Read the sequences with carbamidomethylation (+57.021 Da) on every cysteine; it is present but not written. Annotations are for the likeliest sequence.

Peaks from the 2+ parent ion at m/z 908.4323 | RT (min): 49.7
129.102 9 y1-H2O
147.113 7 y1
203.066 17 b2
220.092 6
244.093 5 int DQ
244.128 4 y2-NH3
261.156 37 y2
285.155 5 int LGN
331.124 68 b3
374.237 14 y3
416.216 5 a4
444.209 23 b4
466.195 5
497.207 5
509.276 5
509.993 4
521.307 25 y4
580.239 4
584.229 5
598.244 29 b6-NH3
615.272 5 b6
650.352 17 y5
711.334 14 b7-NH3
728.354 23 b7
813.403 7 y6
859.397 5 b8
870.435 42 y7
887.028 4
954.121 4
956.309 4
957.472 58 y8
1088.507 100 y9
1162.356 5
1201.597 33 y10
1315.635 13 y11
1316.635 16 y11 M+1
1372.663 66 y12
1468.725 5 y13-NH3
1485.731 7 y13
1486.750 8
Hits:
  SDQLGNIMSGYEFINK (high)
PTMs: none | Molecular formula: C79H122N20O27S | Theoretical neutral mass: 1814.8509 Da | Precursor mass error: -0.5 ppm | Explained intensity: 92% | Bond coverage: 14 of 15 | Protein match: Tyrosine--tRNA ligase, mitochondrial (YARS2, Q9Y2Z4) | Protein positions: 245-260 | Precursor neutral mass: 1814.850 Da | Residues whose order the peaks leave open: S1-D2

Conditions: Sample species: Homo sapiens. These are HCD spectra.